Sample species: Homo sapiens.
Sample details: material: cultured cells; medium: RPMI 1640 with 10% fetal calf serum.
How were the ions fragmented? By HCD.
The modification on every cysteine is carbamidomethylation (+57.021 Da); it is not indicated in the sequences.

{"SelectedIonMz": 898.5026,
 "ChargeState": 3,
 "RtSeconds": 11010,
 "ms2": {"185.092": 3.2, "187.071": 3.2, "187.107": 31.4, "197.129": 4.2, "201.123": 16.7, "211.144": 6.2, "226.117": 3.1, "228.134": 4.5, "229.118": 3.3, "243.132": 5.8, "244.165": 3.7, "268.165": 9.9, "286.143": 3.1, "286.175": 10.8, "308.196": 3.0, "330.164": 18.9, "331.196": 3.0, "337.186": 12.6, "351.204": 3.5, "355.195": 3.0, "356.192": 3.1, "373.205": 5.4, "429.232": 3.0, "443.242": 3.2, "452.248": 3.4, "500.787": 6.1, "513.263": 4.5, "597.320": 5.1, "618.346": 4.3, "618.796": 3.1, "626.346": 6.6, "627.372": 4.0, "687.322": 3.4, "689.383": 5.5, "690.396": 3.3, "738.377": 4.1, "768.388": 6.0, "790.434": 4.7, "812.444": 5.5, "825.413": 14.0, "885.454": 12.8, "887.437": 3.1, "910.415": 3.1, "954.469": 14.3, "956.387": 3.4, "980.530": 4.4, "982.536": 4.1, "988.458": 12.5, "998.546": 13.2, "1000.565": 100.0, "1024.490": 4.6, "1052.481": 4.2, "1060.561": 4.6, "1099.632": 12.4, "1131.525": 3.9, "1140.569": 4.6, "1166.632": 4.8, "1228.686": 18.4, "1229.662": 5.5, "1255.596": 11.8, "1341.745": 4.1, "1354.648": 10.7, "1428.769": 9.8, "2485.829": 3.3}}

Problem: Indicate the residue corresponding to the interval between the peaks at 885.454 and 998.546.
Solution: Peak-to-peak difference 113.092; matches leucine or isoleucine (L/I), residue mass 113.084.

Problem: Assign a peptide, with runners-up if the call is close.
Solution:
* SVVSPASSAVLPAVSLEVPLTASVTSPK - 99%

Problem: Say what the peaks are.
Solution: 185.092 is int SP | 187.107 is b2 | 197.129 is int VP | 201.123 is int SL | 211.144 is int LP | 229.118 is int EV | 243.132 is int LE | 244.165 is y2 | 268.165 is b3-H2O | 286.175 is b3 | 330.164 is int SLE | 331.196 is y3 | 355.195 is b4-H2O | 373.205 is b4 | 429.232 is int VSLE | 452.248 is b5-H2O | 500.787 is y10^2 | 513.263 is int PASSAV | 597.320 is int PAVSLE | 618.346 is y6 | 689.383 is y7 | 768.388 is b9-H2O | 790.434 is y8 | 885.454 is b10 | 980.530 is b11-H2O | 998.546 is b11 | 1000.565 is y10 | 1099.632 is y11 | 1166.632 is b13 | 1228.686 is y12 | 1341.745 is y13 | 1428.769 is y14

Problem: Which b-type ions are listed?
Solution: b2, b3, b4, b10, b11 and b13.

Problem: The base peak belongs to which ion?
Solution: For m/z 1000.565, the assignment is y10: the last 10 residues (PLTASVTSPK), charge 1+.

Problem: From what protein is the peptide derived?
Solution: Bromodomain adjacent to zinc finger domain protein 2A (BAZ2A, Q9UIF9), residues 467 to 494.